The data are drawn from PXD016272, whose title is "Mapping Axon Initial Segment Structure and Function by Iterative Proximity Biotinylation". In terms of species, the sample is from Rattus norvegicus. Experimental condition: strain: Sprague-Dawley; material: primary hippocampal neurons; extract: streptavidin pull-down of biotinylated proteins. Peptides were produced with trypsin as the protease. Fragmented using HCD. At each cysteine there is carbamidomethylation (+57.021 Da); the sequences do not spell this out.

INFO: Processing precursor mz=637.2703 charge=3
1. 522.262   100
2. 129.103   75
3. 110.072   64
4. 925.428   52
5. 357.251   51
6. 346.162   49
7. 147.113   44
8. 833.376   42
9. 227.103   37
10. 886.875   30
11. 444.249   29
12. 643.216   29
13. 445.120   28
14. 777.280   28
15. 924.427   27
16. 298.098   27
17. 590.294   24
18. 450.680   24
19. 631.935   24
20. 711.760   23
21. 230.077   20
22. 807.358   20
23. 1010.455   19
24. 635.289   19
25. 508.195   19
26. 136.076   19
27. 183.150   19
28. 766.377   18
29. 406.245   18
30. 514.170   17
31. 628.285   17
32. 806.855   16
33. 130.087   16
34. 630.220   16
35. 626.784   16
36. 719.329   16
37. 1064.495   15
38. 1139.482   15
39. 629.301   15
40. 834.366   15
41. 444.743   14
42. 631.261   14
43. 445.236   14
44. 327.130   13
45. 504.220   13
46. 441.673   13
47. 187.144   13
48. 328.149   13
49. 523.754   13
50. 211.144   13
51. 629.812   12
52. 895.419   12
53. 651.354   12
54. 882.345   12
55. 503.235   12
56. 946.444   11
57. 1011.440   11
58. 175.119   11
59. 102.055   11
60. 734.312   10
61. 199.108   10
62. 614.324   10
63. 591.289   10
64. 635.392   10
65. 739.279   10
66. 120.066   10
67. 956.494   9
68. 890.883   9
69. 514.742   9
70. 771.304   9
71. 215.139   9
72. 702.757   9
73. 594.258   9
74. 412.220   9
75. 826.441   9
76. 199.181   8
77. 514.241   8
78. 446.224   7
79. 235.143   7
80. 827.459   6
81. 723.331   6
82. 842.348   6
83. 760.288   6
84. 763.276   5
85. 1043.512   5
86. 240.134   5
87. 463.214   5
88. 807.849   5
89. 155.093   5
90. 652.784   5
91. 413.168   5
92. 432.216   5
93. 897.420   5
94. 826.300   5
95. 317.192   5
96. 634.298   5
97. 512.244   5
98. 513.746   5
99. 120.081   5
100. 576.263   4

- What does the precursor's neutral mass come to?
  1908.789 Da, from (m/z − 1.00728) × 3.

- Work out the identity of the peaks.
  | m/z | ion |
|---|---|
| 147.113 | y1 +K |
| 357.251 | y3 +PI |
| 651.354 | y5 +YM |
| 766.377 | y6 +D |
| 895.419 | y7 +E |
| 1010.455 | y8 +D |
| 1139.482 | y9 +E |
| 634.298 | y10 2+ +K |
| 806.855 | y13 2+ +SEE |
| 886.875 | y14 2+ +C |
| 298.098 | b2 +HC |
| 514.170 | b4 +SE |
| 643.216 | b5 +E |
| 771.304 | b6 +K |
| 450.680 | b7 2+ +E |
| 508.195 | b8 2+ +D |
| 630.220 | b10 2+ +ED |
| 711.760 | b11 2+ +Y |
| 777.280 | b12 2+ +M |
| 882.345 | b14 2+ +PI |
| 129.103 | y1-H2O |
| 130.087 | y1-NH3 |
| 441.673 | b7-H2O 2+ |
| 702.757 | b11-H2O 2+ |
| 631.261 | prec-H2O 3+ |
| 102.055 | Imm-E |
| 110.072 | Imm-H |
| 136.076 | Imm-Y |
| 807.358 | y13 2+ 13C |

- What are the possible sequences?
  {"HCSEEKEDEDYMPIK": "confident"}

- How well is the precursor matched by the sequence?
  The expected m/z is 637.2696, making the error +1.1 ppm.

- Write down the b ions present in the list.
  b2, b4, b5, b6, b7, b8, b10, b11, b12 and b14.